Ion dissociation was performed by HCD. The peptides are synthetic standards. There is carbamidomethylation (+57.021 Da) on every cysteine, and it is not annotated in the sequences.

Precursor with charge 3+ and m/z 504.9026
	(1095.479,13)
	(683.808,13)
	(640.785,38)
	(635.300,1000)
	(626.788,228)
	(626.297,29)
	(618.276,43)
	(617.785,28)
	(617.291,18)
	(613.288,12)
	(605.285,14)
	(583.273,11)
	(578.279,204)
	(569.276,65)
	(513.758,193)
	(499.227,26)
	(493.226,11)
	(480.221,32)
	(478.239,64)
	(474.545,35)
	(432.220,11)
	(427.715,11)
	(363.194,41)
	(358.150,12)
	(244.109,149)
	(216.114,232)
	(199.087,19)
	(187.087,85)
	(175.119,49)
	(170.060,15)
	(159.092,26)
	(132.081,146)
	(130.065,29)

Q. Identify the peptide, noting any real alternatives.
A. GWNEATERHQER
Assignment confidence: 0.99
Next best: n/a

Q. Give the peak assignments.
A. {"159.092": "Imm-W", "175.119": "y1", "216.114": "a2", "244.109": "b2", "358.150": "b3", "363.194": "y5^2+", "427.715": "y6^2+", "432.220": "y3", "478.239": "y7^2+", "499.227": "precursor-17^3+", "513.758": "y8^2+", "569.276": "y4", "578.279": "y9^2+", "626.297": "y10-18^2+", "626.788": "y10-17^2+", "635.300": "y10^2+"}

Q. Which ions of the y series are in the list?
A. y1, y3, y4, y5, y6, y7, y8, y9 and y10.